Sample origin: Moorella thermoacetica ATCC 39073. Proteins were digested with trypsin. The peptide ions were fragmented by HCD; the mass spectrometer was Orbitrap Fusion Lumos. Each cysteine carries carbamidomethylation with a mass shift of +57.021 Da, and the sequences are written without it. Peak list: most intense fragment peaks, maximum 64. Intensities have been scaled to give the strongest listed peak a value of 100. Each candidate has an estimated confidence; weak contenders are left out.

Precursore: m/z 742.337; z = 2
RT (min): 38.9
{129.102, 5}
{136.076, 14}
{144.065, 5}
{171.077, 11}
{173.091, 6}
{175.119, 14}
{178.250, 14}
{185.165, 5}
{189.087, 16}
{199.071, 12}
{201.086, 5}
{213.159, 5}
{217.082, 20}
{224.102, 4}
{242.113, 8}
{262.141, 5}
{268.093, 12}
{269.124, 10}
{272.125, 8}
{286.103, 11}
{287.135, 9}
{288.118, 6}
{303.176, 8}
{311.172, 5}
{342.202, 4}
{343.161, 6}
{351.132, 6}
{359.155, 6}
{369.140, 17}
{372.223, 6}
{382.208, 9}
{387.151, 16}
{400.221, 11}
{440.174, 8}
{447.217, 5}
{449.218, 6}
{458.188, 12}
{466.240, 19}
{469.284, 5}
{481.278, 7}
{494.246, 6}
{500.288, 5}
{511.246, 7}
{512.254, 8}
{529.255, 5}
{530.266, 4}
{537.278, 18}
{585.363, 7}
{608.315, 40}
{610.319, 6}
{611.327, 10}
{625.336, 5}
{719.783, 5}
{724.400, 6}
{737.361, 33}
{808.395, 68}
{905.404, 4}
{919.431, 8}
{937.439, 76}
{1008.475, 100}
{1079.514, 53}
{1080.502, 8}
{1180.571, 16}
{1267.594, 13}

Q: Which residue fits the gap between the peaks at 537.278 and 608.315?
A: With a residue mass of 71.037, alanine (A) matches the gap of 71.037.

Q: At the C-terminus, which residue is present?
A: Arginine, symbol R.

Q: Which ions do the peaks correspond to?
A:
175.119: y1
303.176: y2
466.240: y3
537.278: y4
608.315: y5
737.361: y6
808.395: y7
937.439: y8
1008.475: y9
1079.514: y10
1180.571: y11
1267.594: y12
217.082: b2
449.218: y3-NH3
919.431: y8-H2O
199.071: b2-H2O
286.103: b3-H2O
387.151: b4-H2O
458.188: b5-H2O
189.087: a2
173.091: int(TA)
201.086: int(AE)
272.125: int(AAE)
343.161: int(AAEA)
136.076: imm(Y)

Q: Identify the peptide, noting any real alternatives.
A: DTSTAAEAEAAYQR, probability 0.99